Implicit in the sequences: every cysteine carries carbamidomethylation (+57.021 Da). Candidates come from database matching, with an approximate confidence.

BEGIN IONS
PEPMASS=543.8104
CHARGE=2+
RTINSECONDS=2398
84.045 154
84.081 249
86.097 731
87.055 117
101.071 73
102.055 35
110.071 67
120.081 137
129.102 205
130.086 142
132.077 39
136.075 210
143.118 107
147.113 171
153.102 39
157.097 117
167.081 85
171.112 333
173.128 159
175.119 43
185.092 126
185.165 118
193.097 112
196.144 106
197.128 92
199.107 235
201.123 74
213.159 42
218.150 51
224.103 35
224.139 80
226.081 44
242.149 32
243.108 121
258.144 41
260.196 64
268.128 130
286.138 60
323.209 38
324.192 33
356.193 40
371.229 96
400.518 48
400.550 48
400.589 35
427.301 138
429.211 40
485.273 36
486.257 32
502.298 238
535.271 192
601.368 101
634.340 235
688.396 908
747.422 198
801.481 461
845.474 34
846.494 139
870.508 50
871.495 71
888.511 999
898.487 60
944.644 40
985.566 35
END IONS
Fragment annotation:
- 147.113: y1 +K
- 260.196: y2 +L
- 502.298: y4 +NQ
- 601.368: y5 +V
- 688.396: y6 +S
- 801.481: y7 +L
- 888.511: y8 +S
- 985.566: y9 +P
- 199.107: b2 +TP
- 286.138: b3 +S
- 486.257: b5 +LS
- 129.102: y1-H2O
- 130.086: y1-NH3
- 371.229: y3-NH3
- 485.273: y4-NH3
- 870.508: y8-H2O
- 871.495: y8-NH3
- 268.128: b3-H2O
- 171.112: a2
- 258.144: a3
- 157.097: PS-CO internal
- 167.081: PS-H2O internal
- 173.128: SL-CO internal
- 185.092: PS internal
- 201.123: SL internal
- 243.108: NQ internal
- 356.193: NQL internal
- 429.211: SVNQ internal
- 84.045: imm. Q-NH3
- 84.081: imm. K-NH3
- 86.097: imm. L/I
- 87.055: imm. N
- 101.071: imm. Q
Proposed peptide: TPSLSVNQLK
ID confidence: 99%
Runners-up: none
Modifications: none; Chemical formula: C47H83N13O16; Precursor mass error: -1.7 ppm; Share of listed intensity explained: 71%; Backbone bonds with an ion: 8 of 9; Source protein: Erythrocyte membrane protein, putative (A0A5K4F7L8); Precursor neutral mass: 1085.606 Da; Residues the ladder does not order: N7-Q8
Likely co-fragmented peptide: QLVLVGTTEK, 2+, precursor 544.32. Ions: b2 242.149, y5 535.271, y6 634.340, y7 747.422, y8 846.494

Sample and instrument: Sampled organism(s): Schistosoma mansoni. Experimental condition: material: esophageal fragment of adult worm; time: adult, 45 days after mouse infection. Peptides were produced with trypsin as the protease. Acquisition instrument: Q Exactive HF.